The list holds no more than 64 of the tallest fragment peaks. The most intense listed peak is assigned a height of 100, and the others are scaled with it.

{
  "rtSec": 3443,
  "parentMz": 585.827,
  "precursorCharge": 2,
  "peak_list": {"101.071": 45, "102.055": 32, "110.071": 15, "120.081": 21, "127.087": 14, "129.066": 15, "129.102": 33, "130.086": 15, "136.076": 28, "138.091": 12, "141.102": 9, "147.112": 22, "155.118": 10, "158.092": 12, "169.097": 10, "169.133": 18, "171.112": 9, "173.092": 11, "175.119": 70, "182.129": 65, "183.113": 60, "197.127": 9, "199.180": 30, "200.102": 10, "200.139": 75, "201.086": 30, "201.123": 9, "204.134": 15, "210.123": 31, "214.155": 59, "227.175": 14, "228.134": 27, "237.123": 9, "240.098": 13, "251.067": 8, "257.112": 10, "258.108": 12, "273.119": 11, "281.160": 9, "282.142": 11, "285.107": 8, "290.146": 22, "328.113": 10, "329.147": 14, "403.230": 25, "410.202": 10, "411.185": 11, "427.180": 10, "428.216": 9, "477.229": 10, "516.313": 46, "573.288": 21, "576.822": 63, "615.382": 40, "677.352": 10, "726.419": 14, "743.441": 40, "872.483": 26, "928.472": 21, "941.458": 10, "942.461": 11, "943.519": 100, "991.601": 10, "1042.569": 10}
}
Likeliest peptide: QVAEQVLIDR, almost certain, 99%
Modified residues: none
Monoisotopic mass: 1169.6404 Da
Bond coverage: 8 of 9
Protein match: PsbP C-terminal domain-containing protein (D9Q98_009025, A0A9D4YTH4)
Position in protein: 137-146
Order not shown by the fragments: Q1-V2
Ions assigned:
101.071: a1
102.055: immonium E
158.092: y1-NH3
171.112: int(VA)
173.092: int(AE-CO)
175.119: y1
199.180: int(LI-CO)
200.139: a2
201.086: int(AE)
210.123: b2-H2O
227.175: int(LI)
228.134: b2
240.098: int(EQ-H2O)
258.108: int(EQ)
273.119: y2-NH3
281.160: b3-H2O
282.142: b3-NH3
290.146: y2
329.147: int(AEQ)
403.230: y3
410.202: b4-H2O
411.185: b4-NH3
428.216: b4
516.313: y4
576.822: precursor-H2O++
615.382: y5
726.419: y6-NH3
743.441: y6
872.483: y7
943.519: y8

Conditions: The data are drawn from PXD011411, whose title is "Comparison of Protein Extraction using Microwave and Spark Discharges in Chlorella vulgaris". The material is from Chlorella vulgaris. Pellets bead-homogenised in TRIS/NaCl/TCEP buffer with CHAPS rinse; acetone precipitation, TCEP reduction, iodoacetamide alkylation, trypsin digestion, C18 stage-tip desalting; nano-LC reversed-phase C18 245 min gradient on Q Exactive, DDA Top10 HCD, label-free. Experimental condition: material: whole cells; treatment: spark discharge; extract: pellet; time: directly processed. Peptides were generated by digestion with trypsin. Instrument used: Q Exactive. Fragmentation used: HCD.